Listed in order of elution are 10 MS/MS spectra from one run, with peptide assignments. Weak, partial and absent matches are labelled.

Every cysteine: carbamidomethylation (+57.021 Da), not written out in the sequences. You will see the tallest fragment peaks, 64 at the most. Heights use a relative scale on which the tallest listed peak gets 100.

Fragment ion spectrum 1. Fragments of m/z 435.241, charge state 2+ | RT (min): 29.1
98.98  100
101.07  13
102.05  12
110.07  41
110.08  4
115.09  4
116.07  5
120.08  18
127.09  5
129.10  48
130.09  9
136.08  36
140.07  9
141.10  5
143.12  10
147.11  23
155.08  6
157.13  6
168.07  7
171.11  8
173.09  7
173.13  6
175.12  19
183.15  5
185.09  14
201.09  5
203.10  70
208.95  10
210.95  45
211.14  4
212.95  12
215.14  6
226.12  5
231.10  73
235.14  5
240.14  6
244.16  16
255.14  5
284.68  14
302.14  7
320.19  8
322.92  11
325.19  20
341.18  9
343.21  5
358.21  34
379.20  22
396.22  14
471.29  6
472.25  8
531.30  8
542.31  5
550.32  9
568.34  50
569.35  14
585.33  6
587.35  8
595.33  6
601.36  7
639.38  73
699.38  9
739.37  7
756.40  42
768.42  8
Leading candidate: VANLNNPK (0.90)
Calculated mass: 868.4767 Da
Explained intensity: 16%
Cleavages seen: 6 of 7
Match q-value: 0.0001
Measured neutral mass: 868.467 Da
Marked peaks:
129.10 → y1-H2O
358.21 → y3
147.11 → y1
244.16 → y2
143.12 → a2
699.38 → y6
130.09 → y1-NH3
341.18 → y3-NH3
472.25 → y4
171.11 → b2
585.33 → y5

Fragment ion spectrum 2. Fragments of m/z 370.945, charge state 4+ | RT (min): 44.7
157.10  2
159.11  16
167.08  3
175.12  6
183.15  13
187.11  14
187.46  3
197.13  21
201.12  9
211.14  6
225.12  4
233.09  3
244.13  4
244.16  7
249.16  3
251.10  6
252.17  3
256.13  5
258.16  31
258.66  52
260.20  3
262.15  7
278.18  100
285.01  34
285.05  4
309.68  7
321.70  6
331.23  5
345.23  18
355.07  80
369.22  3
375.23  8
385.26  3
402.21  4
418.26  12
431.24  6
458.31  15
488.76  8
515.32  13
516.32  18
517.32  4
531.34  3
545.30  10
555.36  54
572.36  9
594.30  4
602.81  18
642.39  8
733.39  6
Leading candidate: LYDLDKDDKISR (0.90)
Calculated mass: 1479.7569 Da
Explained intensity: 13%
Cleavages seen: 10 of 11
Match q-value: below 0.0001
Measured neutral mass: 1479.751 Da
Marked peaks:
602.81 → y10²⁺
545.30 → y9²⁺
488.76 → y8²⁺
375.23 → y3
309.68 → y5²⁺
262.15 → y2
175.12 → y1
733.39 → y6
431.24 → y7²⁺
402.21 → y10³⁺
594.30 → y10-NH3²⁺
249.16 → a2
252.17 → y4²⁺

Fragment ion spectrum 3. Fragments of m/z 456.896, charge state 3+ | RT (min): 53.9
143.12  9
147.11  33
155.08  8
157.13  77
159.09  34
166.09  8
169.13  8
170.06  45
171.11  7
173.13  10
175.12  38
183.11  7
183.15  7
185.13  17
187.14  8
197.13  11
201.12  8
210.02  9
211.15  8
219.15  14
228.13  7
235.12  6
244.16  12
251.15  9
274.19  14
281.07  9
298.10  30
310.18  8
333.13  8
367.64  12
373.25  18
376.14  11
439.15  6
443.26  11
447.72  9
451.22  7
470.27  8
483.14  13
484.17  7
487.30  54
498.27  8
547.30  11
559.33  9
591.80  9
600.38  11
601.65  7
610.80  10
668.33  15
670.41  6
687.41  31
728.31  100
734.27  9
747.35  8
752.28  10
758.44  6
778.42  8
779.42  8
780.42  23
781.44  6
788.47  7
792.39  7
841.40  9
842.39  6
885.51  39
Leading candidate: WCHPTSLNVVR (0.99)
Calculated mass: 1367.6768 Da
Explained intensity: 29%
Cleavages seen: 9 of 10
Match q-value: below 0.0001
Measured neutral mass: 1367.666 Da
Marked peaks:
487.30 → y4
885.51 → y8
175.12 → y1
159.09 → imm(W)
687.41 → y6
373.25 → y3
274.19 → y2
443.26 → y8²⁺
600.38 → y5
591.80 → y10²⁺
470.27 → y4-NH3
484.17 → b3
788.47 → y7
451.22 → prec-NH3³⁺

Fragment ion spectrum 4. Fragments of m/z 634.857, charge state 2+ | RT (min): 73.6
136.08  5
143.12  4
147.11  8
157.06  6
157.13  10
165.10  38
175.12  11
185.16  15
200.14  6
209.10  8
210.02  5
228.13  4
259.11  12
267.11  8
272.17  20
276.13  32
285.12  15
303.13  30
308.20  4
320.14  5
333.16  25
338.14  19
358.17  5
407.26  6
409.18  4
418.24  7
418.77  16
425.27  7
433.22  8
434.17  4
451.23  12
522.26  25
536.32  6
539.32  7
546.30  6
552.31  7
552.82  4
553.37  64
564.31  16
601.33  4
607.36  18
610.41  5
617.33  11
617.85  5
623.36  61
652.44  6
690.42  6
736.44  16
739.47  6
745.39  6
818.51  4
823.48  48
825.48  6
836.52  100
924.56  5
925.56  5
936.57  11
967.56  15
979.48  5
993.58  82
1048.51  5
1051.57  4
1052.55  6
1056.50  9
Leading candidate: FQGLSLPTHLR (0.99)
Calculated mass: 1267.7037 Da
Explained intensity: 32%
Cleavages seen: 6 of 10
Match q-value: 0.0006
Measured neutral mass: 1267.699 Da
Marked peaks:
993.58 → y9
623.36 → y5
823.48 → y7
276.13 → b2
333.16 → b3
736.44 → y6
259.11 → b2-NH3
936.57 → y8
175.12 → y1
552.31 → y10-H2O²⁺

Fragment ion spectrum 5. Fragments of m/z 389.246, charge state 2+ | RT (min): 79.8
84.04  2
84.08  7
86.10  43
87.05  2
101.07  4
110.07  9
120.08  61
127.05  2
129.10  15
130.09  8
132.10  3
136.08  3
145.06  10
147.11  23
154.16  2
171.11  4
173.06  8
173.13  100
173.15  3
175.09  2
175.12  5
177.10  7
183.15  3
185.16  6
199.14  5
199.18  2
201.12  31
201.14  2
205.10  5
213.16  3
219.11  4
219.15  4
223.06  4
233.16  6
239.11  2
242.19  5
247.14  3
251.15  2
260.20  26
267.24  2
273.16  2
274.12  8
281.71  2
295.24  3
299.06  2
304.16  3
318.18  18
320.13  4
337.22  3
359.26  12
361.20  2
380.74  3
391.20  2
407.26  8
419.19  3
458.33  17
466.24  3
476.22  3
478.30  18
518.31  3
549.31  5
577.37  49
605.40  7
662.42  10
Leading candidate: SLVAFLK (0.95)
Calculated mass: 776.4796 Da
Explained intensity: 68%
Cleavages seen: 5 of 6
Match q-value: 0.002
Measured neutral mass: 776.477 Da
Marked peaks:
173.13 → a2
120.08 → imm(F)
577.37 → y5
86.10 → imm(L/I)
201.12 → b2
260.20 → y2
147.11 → y1
478.30 → y4
318.18 → VAF internal
129.10 → y1-H2O
407.26 → y3
130.09 → y1-NH3
84.08 → imm(K-NH3)
185.16 → LV-CO internal
242.19 → y2-H2O
219.11 → AF internal
171.11 → VA internal
213.16 → LV internal

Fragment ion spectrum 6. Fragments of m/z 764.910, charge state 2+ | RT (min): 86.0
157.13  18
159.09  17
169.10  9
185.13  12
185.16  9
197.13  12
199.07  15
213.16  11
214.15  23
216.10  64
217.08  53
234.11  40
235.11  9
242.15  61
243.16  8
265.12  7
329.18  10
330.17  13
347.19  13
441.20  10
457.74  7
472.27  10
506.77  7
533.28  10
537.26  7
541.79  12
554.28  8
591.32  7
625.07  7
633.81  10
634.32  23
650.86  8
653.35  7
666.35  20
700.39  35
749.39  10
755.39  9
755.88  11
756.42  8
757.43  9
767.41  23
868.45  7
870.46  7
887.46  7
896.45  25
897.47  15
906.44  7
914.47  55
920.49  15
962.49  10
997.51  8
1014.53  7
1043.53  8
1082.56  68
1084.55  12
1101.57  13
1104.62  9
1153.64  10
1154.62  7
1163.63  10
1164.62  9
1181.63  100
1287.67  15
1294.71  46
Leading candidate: QIWSGSAVPVEDLK (0.80)
Measured neutral mass: 1527.805 Da
Marked peaks:
242.15 → b2
700.39 → y6
214.15 → a2
159.09 → imm(W)
1287.67 → y12
1101.57 → y11
1084.55 → y11-NH3
997.51 → y10-NH3
554.28 → b5-H2O
1014.53 → y10

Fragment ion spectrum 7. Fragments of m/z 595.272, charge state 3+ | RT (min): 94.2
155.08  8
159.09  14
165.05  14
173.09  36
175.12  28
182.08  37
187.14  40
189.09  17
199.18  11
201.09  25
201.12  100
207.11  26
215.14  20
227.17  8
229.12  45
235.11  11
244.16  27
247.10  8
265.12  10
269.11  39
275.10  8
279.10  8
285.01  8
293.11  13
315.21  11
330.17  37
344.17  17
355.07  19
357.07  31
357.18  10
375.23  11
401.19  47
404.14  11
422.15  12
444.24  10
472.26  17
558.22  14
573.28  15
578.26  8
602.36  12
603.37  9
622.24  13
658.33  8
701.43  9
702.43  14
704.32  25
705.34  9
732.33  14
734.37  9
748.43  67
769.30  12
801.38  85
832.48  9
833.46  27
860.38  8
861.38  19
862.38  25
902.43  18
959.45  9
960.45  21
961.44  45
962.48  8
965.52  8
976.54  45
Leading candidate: AEEYEFLTPMEEAPK (0.99)
Calculated mass: 1782.8022 Da
Explained intensity: 27%
Cleavages seen: 10 of 14
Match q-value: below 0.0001
Taxon: Cricetulus griseus
Measured neutral mass: 1782.794 Da
Marked peaks:
801.38 → y7
401.19 → y7²⁺
173.09 → a2
244.16 → y2
201.09 → b2
704.32 → y6
902.43 → y8
573.28 → y5
558.22 → PMEEA internal
622.24 → b5
422.15 → EEY internal
769.30 → b6
315.21 → y3
404.14 → EEY-H2O internal
444.24 → y4
Probable co-eluting peptide: DLQMVNISLR (2+), giving y1 175.12, b2 229.12, b3 357.18, y3 375.23, y5 602.36, y6 701.43

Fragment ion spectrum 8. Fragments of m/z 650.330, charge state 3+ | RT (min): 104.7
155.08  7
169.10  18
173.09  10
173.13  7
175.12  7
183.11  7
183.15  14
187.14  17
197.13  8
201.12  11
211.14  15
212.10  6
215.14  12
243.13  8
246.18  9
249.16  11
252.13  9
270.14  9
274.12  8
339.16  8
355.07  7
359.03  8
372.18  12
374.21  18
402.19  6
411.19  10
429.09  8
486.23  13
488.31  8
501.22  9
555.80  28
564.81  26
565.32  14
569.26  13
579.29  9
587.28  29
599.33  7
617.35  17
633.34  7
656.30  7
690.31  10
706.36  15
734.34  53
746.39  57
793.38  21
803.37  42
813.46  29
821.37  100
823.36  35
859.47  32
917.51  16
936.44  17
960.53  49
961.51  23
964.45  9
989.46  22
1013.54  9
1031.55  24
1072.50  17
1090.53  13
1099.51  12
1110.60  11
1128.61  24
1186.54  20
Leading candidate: DRDVTFSPATIEEELVK (0.99)
Calculated mass: 1947.9789 Da
Explained intensity: 70%
Cleavages seen: 11 of 16
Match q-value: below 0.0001
Measured neutral mass: 1947.968 Da
Marked peaks:
821.37 → b7
746.39 → y6
734.34 → b6
960.53 → y8
803.37 → b7-H2O
859.47 → y7
587.28 → b5
555.80 → y10-H2O²⁺
564.81 → y10²⁺
1031.55 → y9
1128.61 → y10
989.46 → b9
793.38 → a7
169.10 → PA internal
617.35 → y5
187.14 → TI-CO internal
1072.50 → b10-H2O
1090.53 → b10
486.23 → b4
569.26 → b5-H2O
215.14 → TI internal
372.18 → IEE internal
201.12 → VT internal
1110.60 → y10-H2O
411.19 → b7²⁺
173.09 → AT internal
270.14 → PAT internal
246.18 → y2
1013.54 → y9-H2O
252.13 → PAT-H2O internal
243.13 → IE internal
197.13 → TI-H2O internal
488.31 → y4
173.13 → VT-CO internal
155.08 → AT-H2O internal
183.11 → VT-H2O internal
599.33 → y11-H2O²⁺
402.19 → b7-H2O²⁺

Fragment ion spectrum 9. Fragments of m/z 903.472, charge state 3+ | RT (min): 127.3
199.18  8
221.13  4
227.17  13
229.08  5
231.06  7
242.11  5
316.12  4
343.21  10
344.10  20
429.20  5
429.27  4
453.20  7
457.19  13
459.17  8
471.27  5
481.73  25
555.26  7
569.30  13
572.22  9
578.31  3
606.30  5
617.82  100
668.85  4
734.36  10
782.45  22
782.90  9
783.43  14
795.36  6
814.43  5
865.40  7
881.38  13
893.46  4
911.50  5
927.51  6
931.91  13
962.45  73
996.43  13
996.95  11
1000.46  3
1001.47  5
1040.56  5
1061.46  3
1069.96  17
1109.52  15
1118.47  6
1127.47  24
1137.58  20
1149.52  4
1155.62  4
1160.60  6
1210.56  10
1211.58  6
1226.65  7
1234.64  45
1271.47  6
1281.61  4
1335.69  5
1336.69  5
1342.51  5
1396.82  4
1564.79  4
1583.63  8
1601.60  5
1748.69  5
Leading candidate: LLVGSTDQLLDAFTPPEEPTLQPAR (0.99)
Calculated mass: 2707.4069 Da
Explained intensity: 41%
Cleavages seen: 12 of 24
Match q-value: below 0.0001
Taxon: Cricetulus griseus
Measured neutral mass: 2707.394 Da
Marked peaks:
617.82 → y11²⁺
1234.64 → y11
782.45 → y7
1137.58 → y10
569.30 → y10²⁺
457.19 → EEPT internal
227.17 → b2
343.21 → y3
199.18 → a2
453.20 → PPEE internal
1226.65 → b12
927.51 → b9
911.50 → y8
471.27 → y4
1336.69 → y12+i
1335.69 → y12
814.43 → b8
1155.62 → b11

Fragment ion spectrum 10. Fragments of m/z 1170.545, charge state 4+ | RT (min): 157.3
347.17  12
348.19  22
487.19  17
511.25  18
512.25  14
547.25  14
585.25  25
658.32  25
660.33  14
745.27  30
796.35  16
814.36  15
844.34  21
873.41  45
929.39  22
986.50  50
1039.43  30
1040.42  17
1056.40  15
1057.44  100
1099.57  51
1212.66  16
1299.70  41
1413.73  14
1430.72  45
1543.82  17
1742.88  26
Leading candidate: PEETQTQDQPMEEEEVETFAFQAEIAQLMSLIINTFYSNK (0.90)
Calculated mass: 4678.1619 Da
Explained intensity: 86%
Cleavages seen: 14 of 39
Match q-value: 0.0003
Measured neutral mass: 4678.151 Da
Marked peaks:
1057.44 → b9
1099.57 → y9
986.50 → y8
1430.72 → y12
873.41 → y7
1299.70 → y11
1039.43 → b9-H2O
745.27 → PMEEEE internal
658.32 → y5
585.25 → b5
929.39 → b8
348.19 → y3
511.25 → y4
1543.82 → y13
1040.42 → b9-NH3
487.19 → PMEE internal
1212.66 → y10
796.35 → b7-H2O
814.36 → b7
1413.73 → y12-NH3
347.17 → AFQ internal

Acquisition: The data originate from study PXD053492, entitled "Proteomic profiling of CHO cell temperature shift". The sample material stems from Cricetulus griseus. Recorded for this sample: strain: CHO-K1 (monoclonal antibody producing); material: cells; medium: SFM-II; treatment: temperature shift to 31 °C. For digestion, trypsin was used. The spectra come from Orbitrap Eclipse, and fragmentation was by HCD.